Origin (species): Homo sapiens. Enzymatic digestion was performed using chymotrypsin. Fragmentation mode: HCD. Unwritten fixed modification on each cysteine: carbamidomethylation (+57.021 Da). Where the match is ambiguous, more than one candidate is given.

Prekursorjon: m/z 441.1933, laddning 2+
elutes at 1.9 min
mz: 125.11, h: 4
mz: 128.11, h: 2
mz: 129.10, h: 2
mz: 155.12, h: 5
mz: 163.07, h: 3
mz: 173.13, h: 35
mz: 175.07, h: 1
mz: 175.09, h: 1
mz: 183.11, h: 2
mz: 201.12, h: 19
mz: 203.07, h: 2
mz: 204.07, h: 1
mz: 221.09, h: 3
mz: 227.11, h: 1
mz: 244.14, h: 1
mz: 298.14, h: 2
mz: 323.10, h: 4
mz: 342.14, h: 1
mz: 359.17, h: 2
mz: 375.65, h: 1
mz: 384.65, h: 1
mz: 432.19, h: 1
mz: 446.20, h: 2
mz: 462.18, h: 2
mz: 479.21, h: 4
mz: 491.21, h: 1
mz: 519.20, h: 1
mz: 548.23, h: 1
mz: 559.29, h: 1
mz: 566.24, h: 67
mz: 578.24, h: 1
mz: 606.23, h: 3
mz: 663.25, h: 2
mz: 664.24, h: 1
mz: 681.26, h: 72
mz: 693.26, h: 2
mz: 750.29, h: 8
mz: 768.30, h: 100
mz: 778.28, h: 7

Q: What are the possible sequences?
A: LSDSRCSG
Est. probability: 0.99
Alternative assignments: none

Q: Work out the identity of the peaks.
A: 163.07 (y2), 323.10 (y3), 479.21 (y4), 566.24 (y5), 681.26 (y6), 768.30 (y7), 384.65 (y7++), 201.12 (b2), 559.29 (b5), 462.18 (y4-NH3), 548.23 (y5-H2O), 663.25 (y6-H2O), 664.24 (y6-NH3), 750.29 (y7-H2O), 375.65 (y7-H2O++), 183.11 (b2-H2O), 298.14 (b3-H2O), 173.13 (a2), 432.19 (parent-H2O++), 175.07 (internal SD-CO), 203.07 (internal SD), 244.14 (internal SR), 359.17 (internal DSR), 446.20 (internal SDSR), 491.21 (internal SRCS), 519.20 (internal DSRC)